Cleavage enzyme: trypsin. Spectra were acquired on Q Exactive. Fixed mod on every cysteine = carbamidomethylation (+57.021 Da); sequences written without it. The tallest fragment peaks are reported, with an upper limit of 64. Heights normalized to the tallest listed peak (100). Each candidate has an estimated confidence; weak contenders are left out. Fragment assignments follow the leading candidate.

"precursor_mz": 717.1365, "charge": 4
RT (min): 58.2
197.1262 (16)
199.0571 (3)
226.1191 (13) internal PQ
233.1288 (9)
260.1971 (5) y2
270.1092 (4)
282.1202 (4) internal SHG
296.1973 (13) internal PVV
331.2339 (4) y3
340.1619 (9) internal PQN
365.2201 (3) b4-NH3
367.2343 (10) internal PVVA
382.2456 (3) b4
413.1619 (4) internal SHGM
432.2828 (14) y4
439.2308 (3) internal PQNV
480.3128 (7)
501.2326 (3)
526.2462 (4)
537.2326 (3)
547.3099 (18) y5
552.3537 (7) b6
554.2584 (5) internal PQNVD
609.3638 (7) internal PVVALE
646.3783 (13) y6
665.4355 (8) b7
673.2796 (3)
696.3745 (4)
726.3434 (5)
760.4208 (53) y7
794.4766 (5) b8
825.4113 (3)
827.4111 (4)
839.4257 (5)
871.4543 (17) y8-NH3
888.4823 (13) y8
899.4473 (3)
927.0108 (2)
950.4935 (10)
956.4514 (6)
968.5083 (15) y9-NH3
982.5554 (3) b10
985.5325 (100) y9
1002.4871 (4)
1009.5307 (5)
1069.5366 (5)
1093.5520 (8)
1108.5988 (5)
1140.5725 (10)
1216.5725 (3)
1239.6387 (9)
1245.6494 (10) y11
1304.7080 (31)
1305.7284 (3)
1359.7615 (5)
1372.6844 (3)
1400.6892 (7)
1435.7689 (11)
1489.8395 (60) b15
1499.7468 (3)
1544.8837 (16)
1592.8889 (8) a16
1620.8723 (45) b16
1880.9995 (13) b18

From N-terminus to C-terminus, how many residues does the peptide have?
Peptide length = 27 residues.

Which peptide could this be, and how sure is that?
GKPVVALESTIISHGMPYPQNVDTALK, probability 99%

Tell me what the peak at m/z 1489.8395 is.
Assignment for m/z 1489.8395: b15, i.e. the first 15 residues (GKPVVALESTIISHG), charge 1+.

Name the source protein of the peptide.
Pseudouridine-5'-phosphate glycosidase (yeiN, A0A0B7GQT0, Treponema phagedenis), residues 21 to 47.

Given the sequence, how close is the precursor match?
Calculated m/z: 717.1349; error: +2.2 ppm.